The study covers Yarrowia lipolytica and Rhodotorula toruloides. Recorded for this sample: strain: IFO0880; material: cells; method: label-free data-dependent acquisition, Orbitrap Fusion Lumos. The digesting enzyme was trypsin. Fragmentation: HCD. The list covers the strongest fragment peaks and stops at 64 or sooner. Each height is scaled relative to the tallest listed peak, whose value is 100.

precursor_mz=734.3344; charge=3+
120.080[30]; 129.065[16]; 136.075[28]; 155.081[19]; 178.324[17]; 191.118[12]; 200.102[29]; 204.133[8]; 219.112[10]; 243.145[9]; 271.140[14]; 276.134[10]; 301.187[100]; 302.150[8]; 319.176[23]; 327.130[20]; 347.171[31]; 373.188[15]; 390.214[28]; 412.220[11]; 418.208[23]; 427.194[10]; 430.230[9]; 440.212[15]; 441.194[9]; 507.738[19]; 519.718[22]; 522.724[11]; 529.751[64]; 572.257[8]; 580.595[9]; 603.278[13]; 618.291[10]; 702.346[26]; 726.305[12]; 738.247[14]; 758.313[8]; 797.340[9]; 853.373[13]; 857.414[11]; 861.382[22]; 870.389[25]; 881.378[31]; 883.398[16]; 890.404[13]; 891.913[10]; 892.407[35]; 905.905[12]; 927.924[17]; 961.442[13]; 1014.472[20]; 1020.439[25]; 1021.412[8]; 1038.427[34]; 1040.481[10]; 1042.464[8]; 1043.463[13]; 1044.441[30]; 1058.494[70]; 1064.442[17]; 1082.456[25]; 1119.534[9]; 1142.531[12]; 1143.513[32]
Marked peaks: 204.133: y2 +GK; 301.187: y3 +P; 430.230: y4 +E; 618.291: y6 +GM; 890.404: y9 +GNT; 961.442: y10 +A; 1058.494: y11 +P; 529.751: y11(2+); 892.407: y17(2+); 927.924: y18(2+) +A; 129.065: b2 +AG; 200.102: b3 +A; 347.171: b4 +F; 418.208: b5 +A; 881.378: b9; 1044.441: b10 +Y; 1143.513: b11 +V; 412.220: y4-18; 1040.481: y11-18; 883.398: y17-18(2+); 319.176: a4; 390.214: a5; 853.373: a9; 155.081: internal PG; 191.118: internal AF-28; 219.112: internal AF; 276.134: internal GAF; 726.305: internal PND[Cation:Al]IYV; 120.080: imm. F; 136.075: imm. Y
Interpretation: AGAFAPNDIYVPAGNTGMEPGK, carrying an aluminium ion in place of three protons (+23.958 Da) at an undetermined site 0.90